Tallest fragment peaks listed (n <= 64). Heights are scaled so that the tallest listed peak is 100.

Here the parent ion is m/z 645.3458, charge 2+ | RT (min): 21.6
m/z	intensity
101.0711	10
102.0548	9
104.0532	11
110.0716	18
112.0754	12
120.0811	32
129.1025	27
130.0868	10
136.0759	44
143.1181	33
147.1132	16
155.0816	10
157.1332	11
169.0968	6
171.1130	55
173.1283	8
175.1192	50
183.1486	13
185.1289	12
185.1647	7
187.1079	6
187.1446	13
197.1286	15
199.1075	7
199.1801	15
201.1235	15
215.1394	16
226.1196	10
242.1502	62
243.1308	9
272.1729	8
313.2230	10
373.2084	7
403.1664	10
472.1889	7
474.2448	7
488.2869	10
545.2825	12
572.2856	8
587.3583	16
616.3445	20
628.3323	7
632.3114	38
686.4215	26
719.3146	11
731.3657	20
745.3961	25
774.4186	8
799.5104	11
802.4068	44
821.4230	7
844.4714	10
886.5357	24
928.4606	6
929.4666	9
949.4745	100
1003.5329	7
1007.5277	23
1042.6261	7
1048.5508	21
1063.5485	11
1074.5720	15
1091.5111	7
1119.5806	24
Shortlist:
1. VAAVFADNVLDR (prob. 99%)
Chemical formula: C57H92N16O18
Precursor mass error: -0.4 ppm
Intensity explained: 41%
Bond coverage: 7 of 11
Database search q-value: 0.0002
Protein match: Replication-associated recombination protein A (VC_1108, Q9KSZ8)
Location: 189-200
Organism: Vibrio cholerae
Residues whose order the peaks leave open: V1-A2, N8-D11
Assignments:
949.4745	y8
242.1502	b3
171.1130	b2
175.1192	y1
802.4068	y7
143.1181	a2
120.0811	Imm-F
1119.5806	y10
1048.5508	y9
616.3445	y5
731.3657	y6
488.2869	b5

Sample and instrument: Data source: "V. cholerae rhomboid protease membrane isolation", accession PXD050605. The biological material was derived from Vibrio cholerae O1 biovar El Tor str. N16961. Cells lysed by French Press, membranes pelleted by ultracentrifugation, SDS-PAGE gel cut into 10 bands, in-gel trypsin digestion, nanoLC-MS/MS on Orbitrap Fusion Lumos, data-dependent acquisition. Sample details: strain: N16961; material: membrane fraction; fraction: gel band 10. The protease here was trypsin. Spectrometer: Orbitrap Fusion Lumos.